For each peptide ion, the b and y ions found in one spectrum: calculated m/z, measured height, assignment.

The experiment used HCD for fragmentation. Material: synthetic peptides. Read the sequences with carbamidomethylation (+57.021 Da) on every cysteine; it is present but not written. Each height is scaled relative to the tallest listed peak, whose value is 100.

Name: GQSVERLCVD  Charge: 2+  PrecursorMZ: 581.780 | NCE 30
134.045,6 y1
186.087,54 b2
233.113,21 y2
273.119,15 b3
372.188,1 b4
385.711,3 b7 2+
393.144,6 y3
465.727,8 b8 2+
515.261,3 b9 2+
657.331,9 b6
662.329,9 y5
770.416,11 b7
791.372,36 y6
890.440,25 y7
930.446,27 b8
977.472,100 y8
1029.515,2 b9

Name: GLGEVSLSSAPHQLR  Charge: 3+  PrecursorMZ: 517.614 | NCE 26
171.113,29 b2
175.119,4 y1
228.134,13 b3
277.164,2 y4 2+
288.203,4 y2
325.690,11 y5 2+
357.177,16 b4
361.209,4 y6 2+
404.725,12 y7 2+
416.262,5 y3
448.241,28 y8 2+
456.245,5 b5
504.783,23 y9 2+
543.277,1 b6
548.299,80 y10 2+
553.320,4 y4
597.833,59 y11 2+
650.373,59 y5
662.354,11 y12 2+
690.865,100 y13 2+
721.410,14 y6
808.442,21 y7
895.474,37 y8
1008.559,7 y9
1095.591,8 y10

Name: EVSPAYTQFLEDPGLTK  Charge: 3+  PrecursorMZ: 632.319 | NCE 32
147.113,8 y1
229.118,32 b2
248.160,5 y2
258.163,18 y5 2+
316.150,5 b3
484.240,16 b5
515.319,100 y5
630.346,16 y6
647.304,18 b6
748.351,5 b7
759.388,55 y7
790.404,11 y14 2+
833.920,5 y15 2+
872.472,34 y8
876.410,13 b8
1019.541,26 y9
1023.478,5 b9
1147.599,5 y10
1248.647,8 y11

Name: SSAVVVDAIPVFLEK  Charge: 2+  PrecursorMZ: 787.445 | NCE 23
147.113,3 y1
246.108,22 b3
276.155,5 y2
345.177,67 b4
389.239,7 y3
444.245,68 b5
536.308,7 y4
543.314,27 b6
615.361,2 y11 2+
635.376,1 y5
658.341,10 b7
664.895,2 y12 2+
700.413,1 y13 2+
729.378,18 b8
732.429,74 y6
842.462,19 b9
845.513,29 y7
916.550,25 y8
1031.577,76 y9
1130.646,100 y10
1185.651,2 b12
1229.714,63 y11
1298.735,1 b13
1328.782,4 y12

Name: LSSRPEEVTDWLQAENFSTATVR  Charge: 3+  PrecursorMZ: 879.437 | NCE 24
175.119,19 y1
201.123,2 b2
274.187,13 y2
375.235,29 y3
444.257,7 b4
446.272,23 y4
448.235,2 y8 2+
449.735,4 b8 2+
500.259,3 b9 2+
512.757,2 y9 2+
547.320,26 y5
548.275,5 y10 2+
557.772,25 b10 2+
612.304,24 y11 2+
634.352,83 y6
650.812,89 b11 2+
668.846,10 y12 2+
670.352,5 b6
707.354,56 b12 2+
761.886,5 y13 2+
771.383,49 b13 2+
781.420,49 y7
799.394,10 b7
806.902,53 b14 2+
871.423,20 b15 2+
895.463,76 y8
898.463,19 b8
928.445,9 b16 2+
999.511,14 b9
1001.979,26 b17 2+
1024.506,84 y9
1045.495,4 b18 2+
1095.543,100 y10
1096.019,2 b19 2+
1097.027,2 y19 2+
1114.537,62 b10
1131.537,2 b20 2+
1182.061,1 b21 2+
1223.601,71 y11
1300.617,42 b11
1336.686,11 y12
1413.701,40 b12
1522.765,1 y13
1541.759,10 b13
1612.797,3 b14
1741.839,2 b15

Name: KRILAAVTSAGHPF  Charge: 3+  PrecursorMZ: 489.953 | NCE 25
166.086,7 y1
263.139,43 y2
291.708,7 b5 2+
308.148,9 y6 2+
327.227,28 b6 2+
358.672,43 y7 2+
376.761,81 b7 2+
400.198,3 y3
408.206,6 y8 2+
427.285,33 b8 2+
457.219,25 y4
470.801,12 b9 2+
506.319,6 b10 2+
511.371,6 b4
528.257,39 y5
582.409,14 b5
603.359,25 b12 2+
615.289,85 y6
653.446,55 b6
716.336,100 y7
752.514,42 b7
815.405,7 y8
853.562,4 b8
1068.652,3 b11

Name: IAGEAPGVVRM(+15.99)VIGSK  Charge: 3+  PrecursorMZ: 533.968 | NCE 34
147.113,21 y1
185.128,50 b2
234.145,15 y2
242.150,8 b3
291.166,36 y3
371.193,3 b4
404.250,13 y4
442.230,1 b5
453.266,4 y8 2+
503.319,2 y5
531.310,3 y10 2+
579.837,92 y11 2+
615.355,53 y12 2+
679.877,10 y13 2+
708.387,100 y14 2+
727.395,3 b15 2+
743.906,89 y15 2+
806.455,4 y7
905.524,6 y8
1004.592,1 y9
1061.614,10 y10
1158.666,23 y11
1196.646,4 b12
1229.703,2 y12

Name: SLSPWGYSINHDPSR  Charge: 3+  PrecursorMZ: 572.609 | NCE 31
175.119,11 y1
201.123,58 b2
288.155,17 b3
306.148,8 y5 2+
359.204,100 y3
363.170,6 y6 2+
463.228,12 y8 2+
474.231,13 y4
544.760,10 y9 2+
573.270,74 y10 2+
611.290,15 y5
666.310,82 y11 2+
714.836,83 y12 2+
725.333,19 y6
758.352,63 y13 2+
838.417,10 y7
925.449,23 y8
1088.512,8 y9
1145.533,30 y10
1331.613,7 y11

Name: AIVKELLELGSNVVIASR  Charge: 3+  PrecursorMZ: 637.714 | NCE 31
175.119,5 y1
185.128,14 b2
262.151,6 y2
284.197,4 b3
333.188,19 y3
412.292,2 b4
446.272,49 y4
448.776,3 b8 2+
505.318,3 b9 2+
533.829,5 b10 2+
541.334,5 b5
545.341,100 y5
577.345,2 b11 2+
644.409,20 y6
654.419,16 b6
683.901,12 b13 2+
758.452,18 y7
767.503,16 b7
825.495,3 b16 2+
845.484,12 y8
864.007,5 y16 2+
896.545,38 b8
902.505,34 y9
1009.629,9 b9
1015.589,6 y10
1066.651,4 b10
1144.632,2 y11
1153.683,3 b11
1267.726,3 b12

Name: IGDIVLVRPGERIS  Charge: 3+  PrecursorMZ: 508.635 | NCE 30
171.113,5 b2
286.140,11 b3
399.224,1 b4
457.264,4 y8 2+
513.806,14 y9 2+
563.341,30 y10 2+
619.883,21 y11 2+
658.352,3 y6
677.396,33 y12 2+
705.907,100 y13 2+

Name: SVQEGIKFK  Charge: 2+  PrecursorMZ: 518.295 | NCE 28
147.113,13 y1
187.108,54 b2
294.181,18 y2
315.166,20 b3
422.276,19 y3
425.245,54 y7 2+
444.209,6 b4
474.779,17 y8 2+
501.230,5 b5
535.360,5 y4
592.382,52 y5
614.314,5 b6
721.424,65 y6
849.483,100 y7
889.478,8 b8

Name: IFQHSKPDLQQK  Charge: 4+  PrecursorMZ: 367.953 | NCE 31
147.113,35 y1
275.171,20 y2
360.865,19 y9 3+
364.701,35 y6 2+
403.230,10 y3
441.567,7 b11 3+
452.574,18 y11 3+
472.264,10 y8 2+
477.246,6 b8 2+
516.314,38 y4
526.277,4 b4
540.793,75 y9 2+
631.341,27 y5
678.357,7 y11 2+
728.394,100 y6
856.489,15 y7
943.521,23 y8
953.484,7 b8

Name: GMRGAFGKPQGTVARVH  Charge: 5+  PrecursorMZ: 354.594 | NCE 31
156.077,86 y1
173.089,7 b3 2+
189.069,3 b2
201.600,1 b4 2+
241.645,6 y4 2+
255.145,11 y2
291.180,13 y5 2+
322.182,43 y9 3+
339.163,3 b7 2+
341.703,5 y6 2+
345.170,24 b3
364.881,5 y10 3+
370.214,11 y7 2+
383.888,7 y11 3+
402.192,18 b4
411.246,18 y3
432.911,4 y12 3+
434.243,14 y8 2+
473.229,36 b5
482.283,83 y4
482.770,100 y9 2+
546.817,3 y10 2+
575.328,9 y11 2+
581.352,43 y5
620.297,17 b6
682.399,16 y6
739.421,76 y7
805.414,1 b8
867.480,26 y8
964.532,9 y9